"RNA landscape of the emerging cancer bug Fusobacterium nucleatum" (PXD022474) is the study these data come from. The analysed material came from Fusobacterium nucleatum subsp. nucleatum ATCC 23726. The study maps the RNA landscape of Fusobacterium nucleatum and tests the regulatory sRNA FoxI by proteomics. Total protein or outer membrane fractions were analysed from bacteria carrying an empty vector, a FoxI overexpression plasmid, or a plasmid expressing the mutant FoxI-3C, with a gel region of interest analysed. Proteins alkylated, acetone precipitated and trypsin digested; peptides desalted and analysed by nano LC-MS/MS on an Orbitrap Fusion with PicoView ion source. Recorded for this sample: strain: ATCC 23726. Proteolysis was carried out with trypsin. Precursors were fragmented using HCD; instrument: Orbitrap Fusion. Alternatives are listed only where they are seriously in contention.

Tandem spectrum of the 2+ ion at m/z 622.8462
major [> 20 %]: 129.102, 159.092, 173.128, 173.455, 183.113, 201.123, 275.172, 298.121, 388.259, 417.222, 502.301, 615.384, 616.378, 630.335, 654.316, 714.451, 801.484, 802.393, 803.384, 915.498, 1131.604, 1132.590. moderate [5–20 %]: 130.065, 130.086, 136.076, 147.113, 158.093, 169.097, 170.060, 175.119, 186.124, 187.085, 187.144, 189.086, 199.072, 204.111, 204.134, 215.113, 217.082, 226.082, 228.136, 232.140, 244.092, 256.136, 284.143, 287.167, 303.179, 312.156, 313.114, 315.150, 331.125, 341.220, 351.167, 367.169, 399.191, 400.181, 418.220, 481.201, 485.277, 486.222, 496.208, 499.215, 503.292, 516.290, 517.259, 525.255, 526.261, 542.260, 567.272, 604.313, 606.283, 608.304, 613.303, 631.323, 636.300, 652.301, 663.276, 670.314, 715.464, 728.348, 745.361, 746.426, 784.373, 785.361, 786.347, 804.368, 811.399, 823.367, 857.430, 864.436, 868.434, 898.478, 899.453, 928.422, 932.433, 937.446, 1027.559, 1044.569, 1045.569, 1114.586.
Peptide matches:
1. ISENSVINLAGK (prob. 99%)
Elemental formula: C53H93N15O19 | Calculated monoisotopic mass: 1243.6772 Da | Precursor mass error: +0.5 ppm | Intensity explained: 32% | Protein's organism: Fusobacterium nucleatum | Stretches of unproven order: E3-N4
Peak annotations: y_1-H2O 129.10; y_1-NH3 130.09; y_1 147.11; a_2 173.13; b_2-H2O 183.11; y_2-H2O 186.12; b_2 201.12; y_2 204.13; y_3 275.17; b_3-H2O 312.16; internal SEN-H2O 313.11; internal SEN 331.13; internal INL 341.22; y_4 388.26; y_5-NH3 485.28; y_5 502.30; y_6 615.38; y_7 714.45; y_8 801.48; b_8 857.43; y_10 1044.57; y_10 isotope 1045.57; y_11-NH3 1114.59; y_11 1131.60